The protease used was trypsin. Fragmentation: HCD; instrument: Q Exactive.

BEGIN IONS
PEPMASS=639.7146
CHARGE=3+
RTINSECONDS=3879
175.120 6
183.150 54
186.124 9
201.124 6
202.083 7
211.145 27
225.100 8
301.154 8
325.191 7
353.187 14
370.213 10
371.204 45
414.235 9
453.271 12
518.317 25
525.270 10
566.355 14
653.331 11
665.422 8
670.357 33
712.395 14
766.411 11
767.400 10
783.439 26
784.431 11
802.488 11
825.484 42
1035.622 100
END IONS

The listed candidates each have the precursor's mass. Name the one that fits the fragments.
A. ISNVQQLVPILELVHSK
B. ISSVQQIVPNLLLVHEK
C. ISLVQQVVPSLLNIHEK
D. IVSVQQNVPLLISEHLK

Answer: A

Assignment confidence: very high, 99%
Fragment matches: y3 371.20, y6 712.40, y7 825.48, y9 1035.62, y9++ 518.32, b2 201.12, b4 414.24, b6 670.36, b7 783.44, b5-NH3 525.27, b6-NH3 653.33, b7-NH3 766.41, internal PI-CO 183.15, internal SN 202.08, internal PI 211.15, internal HS 225.10, internal SNV 301.15, internal PILE 453.27, internal PILEL 566.36, internal PILELV 665.42